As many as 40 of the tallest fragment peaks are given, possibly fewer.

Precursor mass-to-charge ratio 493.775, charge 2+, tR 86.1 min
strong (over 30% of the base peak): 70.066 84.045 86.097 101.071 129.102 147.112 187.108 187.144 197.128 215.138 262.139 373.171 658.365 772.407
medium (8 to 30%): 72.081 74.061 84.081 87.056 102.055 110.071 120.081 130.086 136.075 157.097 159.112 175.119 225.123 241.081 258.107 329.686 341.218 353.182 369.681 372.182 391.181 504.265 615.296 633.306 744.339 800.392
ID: TLNPSWLR, probability 90%
Formula: C45H71N13O12 | Monoisotopic mass: 985.5345 Da | Bond coverage: 3 of 7 | Protein: Mitochondrial potassium channel ATP-binding subunit (Abcb8, Q9CXJ4) | Location: 522-529
Fragment annotation:
86.097: imm. L/I
187.144: a2
197.128: b2-H2O
658.365: y5
772.407: y6
70.066: imm. P
215.138: b2
175.119: y1
74.061: a1
87.056: imm. N
329.686: y5²⁺

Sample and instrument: Source species: Mus musculus. Sample details: genotype: wild type. The proteins were cleaved with trypsin. Spectra from Q Exactive Plus, fragmentation method HCD.